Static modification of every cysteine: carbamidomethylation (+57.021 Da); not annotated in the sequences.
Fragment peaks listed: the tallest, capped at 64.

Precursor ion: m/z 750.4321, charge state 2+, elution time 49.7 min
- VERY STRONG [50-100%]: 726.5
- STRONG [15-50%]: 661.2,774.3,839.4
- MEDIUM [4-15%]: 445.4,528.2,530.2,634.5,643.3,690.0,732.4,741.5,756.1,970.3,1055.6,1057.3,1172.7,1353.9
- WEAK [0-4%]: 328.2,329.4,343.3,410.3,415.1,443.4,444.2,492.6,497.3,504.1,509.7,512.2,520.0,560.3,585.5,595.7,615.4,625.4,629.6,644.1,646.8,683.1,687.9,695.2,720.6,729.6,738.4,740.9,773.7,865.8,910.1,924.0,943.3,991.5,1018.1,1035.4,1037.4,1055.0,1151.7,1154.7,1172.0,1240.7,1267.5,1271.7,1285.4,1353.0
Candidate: TILDSMIPAINAIK
Reliability: very high, 99%
Modifications: none | Monoisotopic mass: 1498.8429 Da | Cleavages seen: 7 of 13 | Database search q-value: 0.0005 | Neutral mass: 1498.850 Da | Stretches of unproven order: T1-L3, P8-I10, N11-I13
Peak identities: b3 at 328.2; a4 at 415.1; b4 at 443.4; y4 at 445.4; b5 at 530.2; b6-H2O at 643.3; b6-H2O iso1 at 644.1; b6 at 661.2; y7 at 726.5; parent-H2O²⁺ at 741.5; b7 at 774.3; y8 at 839.4; y9 at 970.3; b10 at 1055.6; y10 at 1057.3; b11-H2O at 1151.7; y11 at 1172.7; b13 at 1353.9

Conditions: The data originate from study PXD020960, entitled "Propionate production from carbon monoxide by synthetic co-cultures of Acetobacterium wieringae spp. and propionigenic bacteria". Organisms in this study: Acetobacterium wieringae and Anaerotignum neopropionicum DSM 3847. Recorded for this sample: strain: Acetobacterium wieringae strain JM + Anaerotignum neopropionicum DSM 3847; material: cell pellet; treatment: carbon monoxide with 20 mM acetate; medium: basal medium with 1 mM formate, 0.1 g/L yeast extract, 20 mM acetate, CO/N2/CO2 (50:30:20) headspace; time: day 15; extract: SDS lysate, in-gel trypsin digest; fraction: gel slice 3. Protease: trypsin. Spectra were acquired by CID fragmentation; the instrument was LTQ Orbitrap. Expect fragment mass errors of up to 0.5 m/z.